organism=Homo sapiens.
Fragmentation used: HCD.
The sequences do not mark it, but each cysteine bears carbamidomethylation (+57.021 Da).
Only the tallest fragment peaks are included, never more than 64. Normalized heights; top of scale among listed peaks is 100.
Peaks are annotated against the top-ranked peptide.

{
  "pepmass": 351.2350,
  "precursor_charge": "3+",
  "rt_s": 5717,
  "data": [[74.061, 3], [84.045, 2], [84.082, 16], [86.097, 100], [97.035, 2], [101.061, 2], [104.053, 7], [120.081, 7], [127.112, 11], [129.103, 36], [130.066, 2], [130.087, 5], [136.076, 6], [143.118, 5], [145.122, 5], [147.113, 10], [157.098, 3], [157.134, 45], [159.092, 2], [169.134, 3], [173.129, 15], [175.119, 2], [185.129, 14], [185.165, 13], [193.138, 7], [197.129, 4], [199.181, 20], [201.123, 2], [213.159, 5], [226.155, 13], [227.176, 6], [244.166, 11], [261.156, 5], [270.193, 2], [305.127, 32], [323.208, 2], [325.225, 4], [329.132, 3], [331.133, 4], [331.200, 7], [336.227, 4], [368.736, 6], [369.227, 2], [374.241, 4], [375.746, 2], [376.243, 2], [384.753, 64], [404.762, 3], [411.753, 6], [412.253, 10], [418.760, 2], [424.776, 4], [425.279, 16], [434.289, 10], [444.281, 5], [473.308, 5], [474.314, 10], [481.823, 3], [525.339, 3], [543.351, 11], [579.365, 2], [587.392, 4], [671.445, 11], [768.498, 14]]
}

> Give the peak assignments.
y1 +K 147.11, y1++ 74.06, y2 +P 244.17, y3 +S 331.20, y4 +I 444.28, y5 +V 543.35, y6 +K 671.45, y6++ 336.23, y7 +P 768.50, y7++ 384.75, y8++ +V 434.29, b2 +AL 185.13, y1-H2O 129.10, y1-NH3 130.09, y2-H2O 226.16, y3-H2O++ 157.10, y5-H2O 525.34, y7-H2O++ 375.75, y7-NH3++ 376.24, y8-H2O++ 425.28, y9-H2O++ 481.82, a2 157.13, int(VP-CO) 169.13, int(IS-CO) 173.13, int(LV-CO) 185.17, int(VP) 197.13, int(IS) 201.12, int(LV) 213.16, int(VPK) 325.23, imm(K-NH3) 84.08, imm(L/I) 86.10

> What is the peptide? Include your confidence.
ALVPKVISPK, probability 0.99